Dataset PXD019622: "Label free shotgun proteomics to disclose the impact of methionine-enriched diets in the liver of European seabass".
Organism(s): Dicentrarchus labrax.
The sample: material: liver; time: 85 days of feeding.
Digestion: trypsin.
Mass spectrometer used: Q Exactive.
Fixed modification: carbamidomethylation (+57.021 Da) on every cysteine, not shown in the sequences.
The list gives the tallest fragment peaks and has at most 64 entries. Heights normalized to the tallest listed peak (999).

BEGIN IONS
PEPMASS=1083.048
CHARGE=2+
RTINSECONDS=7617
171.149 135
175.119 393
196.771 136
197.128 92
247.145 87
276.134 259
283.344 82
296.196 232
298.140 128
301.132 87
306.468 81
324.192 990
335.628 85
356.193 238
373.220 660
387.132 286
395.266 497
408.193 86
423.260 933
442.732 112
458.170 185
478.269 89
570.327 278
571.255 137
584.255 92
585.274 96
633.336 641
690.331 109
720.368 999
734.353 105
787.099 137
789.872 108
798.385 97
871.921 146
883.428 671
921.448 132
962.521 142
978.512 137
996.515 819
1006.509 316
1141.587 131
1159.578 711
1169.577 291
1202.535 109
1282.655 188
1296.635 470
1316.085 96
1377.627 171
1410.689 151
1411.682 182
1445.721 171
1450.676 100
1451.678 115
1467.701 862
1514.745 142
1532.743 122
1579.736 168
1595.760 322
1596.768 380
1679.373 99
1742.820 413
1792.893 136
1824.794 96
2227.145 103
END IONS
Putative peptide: [Gln->pyro-Glu]-QLVVFQGNHYLYSPYPTR
Estimated probability: 99%
Chemical formula: C103H145N25O27
Monoisotopic mass: 2164.0742 Da
Matched intensity: 81%
Protein: Dolichyl-diphosphooligosaccharide--protein glycosyltransferase subunit 1 (rpn1, A0A8C4HS16)
Position in protein: 149-166
Species: Dicentrarchus labrax
Measured neutral mass: 2164.081 Da
Order not fixed by the main ion series: Q1-V3, P14-Y15, P16-T17
Identified fragments:
175.119 y1
197.128 a2
247.145 int VF
276.134 int FQ
296.196 a3
301.132 int HY
324.192 b3
356.193 y3-NH3
373.220 y3
395.266 a4
423.260 b4
570.327 b5
633.336 y5
720.368 y6
734.353 y12 2+
789.872 y13-NH3 2+
798.385 y13 2+
871.921 y14 2+
883.428 y7
921.448 y15 2+
978.512 y8-H2O
996.515 y8
1006.509 b9
1159.578 y9
1169.577 b10
1282.655 b11
1296.635 y10
1410.689 y11
1411.682 y11 isotope
1445.721 b12
1450.676 y12-NH3
1451.678 y12-NH3 isotope
1467.701 y12
1514.745 b13-H2O
1532.743 b13
1595.760 y13
1596.768 y13 isotope
1742.820 y14
Looks chimeric with: CPEALFQPSFLGMESCGIHETTYNSIMK, charge 3, m/z 1083.16; its peaks: b3 387.132, b4 458.170, y4 478.269, b5 571.255